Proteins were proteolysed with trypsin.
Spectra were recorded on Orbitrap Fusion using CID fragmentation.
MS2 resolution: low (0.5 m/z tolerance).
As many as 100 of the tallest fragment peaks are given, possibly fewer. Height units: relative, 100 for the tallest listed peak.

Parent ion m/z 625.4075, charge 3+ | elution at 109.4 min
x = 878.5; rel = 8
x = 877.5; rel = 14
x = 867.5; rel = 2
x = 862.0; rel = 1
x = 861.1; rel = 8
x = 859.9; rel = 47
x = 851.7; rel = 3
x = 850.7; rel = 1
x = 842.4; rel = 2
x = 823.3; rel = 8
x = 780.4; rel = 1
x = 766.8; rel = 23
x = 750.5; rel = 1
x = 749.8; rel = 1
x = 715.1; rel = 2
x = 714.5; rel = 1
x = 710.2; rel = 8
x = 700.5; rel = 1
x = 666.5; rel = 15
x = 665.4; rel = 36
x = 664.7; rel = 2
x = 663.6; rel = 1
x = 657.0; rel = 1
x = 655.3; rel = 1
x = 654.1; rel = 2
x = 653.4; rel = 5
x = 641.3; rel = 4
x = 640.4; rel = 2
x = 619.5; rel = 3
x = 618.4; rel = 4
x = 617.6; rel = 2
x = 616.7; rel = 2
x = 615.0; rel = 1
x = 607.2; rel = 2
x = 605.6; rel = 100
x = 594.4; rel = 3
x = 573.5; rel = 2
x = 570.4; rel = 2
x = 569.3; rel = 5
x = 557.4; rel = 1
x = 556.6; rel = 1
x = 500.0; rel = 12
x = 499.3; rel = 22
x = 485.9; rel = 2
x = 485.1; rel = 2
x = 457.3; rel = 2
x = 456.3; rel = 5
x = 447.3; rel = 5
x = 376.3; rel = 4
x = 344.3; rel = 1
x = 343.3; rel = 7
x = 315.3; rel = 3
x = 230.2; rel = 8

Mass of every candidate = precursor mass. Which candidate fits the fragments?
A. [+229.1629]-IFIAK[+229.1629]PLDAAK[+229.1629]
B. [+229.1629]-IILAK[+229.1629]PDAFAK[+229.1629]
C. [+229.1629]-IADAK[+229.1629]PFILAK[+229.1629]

Answer B: [+229.1629]-IILAK[+229.1629]PDAFAK[+229.1629].

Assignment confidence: 99%
Annotated peaks:
315.3: a1
343.3: b1
376.3: y1
447.3: y2
456.3: b2
499.3: b5^2
569.3: b3
570.4: b3 M+1
594.4: y3
605.6: b7^2
618.4: y7^2
640.4: b4
653.4: y8^2
665.4: y4
666.5: y4 M+1
710.2: y9^2
766.8: y10^2
780.4: y5
877.5: y6
878.5: y6 M+1